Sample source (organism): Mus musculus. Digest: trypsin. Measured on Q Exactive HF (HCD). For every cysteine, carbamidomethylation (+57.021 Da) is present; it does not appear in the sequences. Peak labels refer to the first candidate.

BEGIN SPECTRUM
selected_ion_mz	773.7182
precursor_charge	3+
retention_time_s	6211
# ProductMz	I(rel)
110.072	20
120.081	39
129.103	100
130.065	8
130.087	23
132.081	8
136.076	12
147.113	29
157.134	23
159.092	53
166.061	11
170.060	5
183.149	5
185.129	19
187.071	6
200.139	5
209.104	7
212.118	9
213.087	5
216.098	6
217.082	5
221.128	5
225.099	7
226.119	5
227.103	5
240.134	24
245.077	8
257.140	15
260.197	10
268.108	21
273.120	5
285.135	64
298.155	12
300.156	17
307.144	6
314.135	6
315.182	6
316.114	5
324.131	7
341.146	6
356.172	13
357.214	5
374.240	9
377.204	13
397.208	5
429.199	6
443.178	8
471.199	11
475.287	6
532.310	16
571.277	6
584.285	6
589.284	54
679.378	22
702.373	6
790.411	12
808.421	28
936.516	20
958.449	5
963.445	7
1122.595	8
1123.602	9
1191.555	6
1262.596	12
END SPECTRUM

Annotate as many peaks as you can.
120.081 → immonium F
129.103 → y1-H2O
130.087 → y1-NH3
136.076 → immonium Y
147.113 → y1
157.134 → a2
159.092 → immonium W
185.129 → b2
260.197 → y2
273.120 → GTN internal
300.156 → b3
316.114 → ADE internal
357.214 → y3-NH3
374.240 → y3
429.199 → b4
475.287 → y4
532.310 → y5
679.378 → y6
790.411 → y7-H2O
808.421 → y7
936.516 → y8
1122.595 → y9
1123.602 → y9 isotope

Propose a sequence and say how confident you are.
IADEKYNDTFWKEFGTNIK
Confidence: very high

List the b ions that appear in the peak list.
b2, b3 and b4.